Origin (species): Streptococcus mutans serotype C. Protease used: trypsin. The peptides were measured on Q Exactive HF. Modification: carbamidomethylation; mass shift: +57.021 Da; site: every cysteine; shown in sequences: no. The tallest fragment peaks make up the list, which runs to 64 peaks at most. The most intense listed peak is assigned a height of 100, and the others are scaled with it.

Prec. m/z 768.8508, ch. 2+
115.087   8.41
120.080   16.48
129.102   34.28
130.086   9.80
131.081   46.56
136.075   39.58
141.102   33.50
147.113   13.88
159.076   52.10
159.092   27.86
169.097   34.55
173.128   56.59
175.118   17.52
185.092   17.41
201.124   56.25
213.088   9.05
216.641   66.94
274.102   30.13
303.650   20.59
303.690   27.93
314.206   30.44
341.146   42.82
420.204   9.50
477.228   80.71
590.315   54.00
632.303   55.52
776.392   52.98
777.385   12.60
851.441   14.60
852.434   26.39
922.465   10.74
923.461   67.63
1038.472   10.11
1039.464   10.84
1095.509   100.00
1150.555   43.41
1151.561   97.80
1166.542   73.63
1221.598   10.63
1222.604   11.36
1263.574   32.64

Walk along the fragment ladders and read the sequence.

The precursor has m/z 768.8508 and charge 2+, which gives a neutral mass of 1535.687 Da.

y series from the C-terminal end, starting value H2O + H+ (19.018):
y1 147.113: +128.095 = K
y? 420.204: +273.091 = unidentified residues
y? 477.228: +57.024 = G
y? 590.315: +113.087 = L/I
y? 776.392: +186.077 = W
y? 923.461: +147.069 = F
y? 1038.472: +115.011 = D
y? 1095.509: +57.037 = G
y? 1166.542: +71.033 = A
Mass difference, last y ion to MH+: 370.15 = unidentified residues

Stepping through the b ions from the N-terminus, beginning from a proton (1.007):
b2 159.076: +158.069 = perhaps A + S, or G + T (order unknown)
b3 274.102: +115.026 = D

Joining the ladders at b 274.102 and y 1166.542: 97.06 = P

These singly charged ions give only part of the sequence: [gap 158.069]DPAGDFWLG[gap 273.091]K. Mass does not tell L from I, so L stands for either.

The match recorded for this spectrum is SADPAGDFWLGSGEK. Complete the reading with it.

158.069 Da is SA, whose residues add up to 158.069.
273.091 Da is SGE, whose residues add up to 273.096.
Peptide mass: 1535.689 Da (calculated).

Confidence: 99%
Peak assignments: 147.113 y1, 420.204 y4, 477.228 y5, 590.315 y6, 776.392 y7, 923.461 y8, 1038.472 y9, 1095.509 y10, 1166.542 y11, 632.303 y12 2+, 159.076 b2, 274.102 b3, 129.102 y1-H2O, 130.086 y1-NH3, 131.081 a2, 141.102 PA-CO internal, 169.097 PA internal, 185.092 DP-CO internal, 213.088 DP internal, 341.146 DPAG internal, 120.080 F immonium, 159.092 W immonium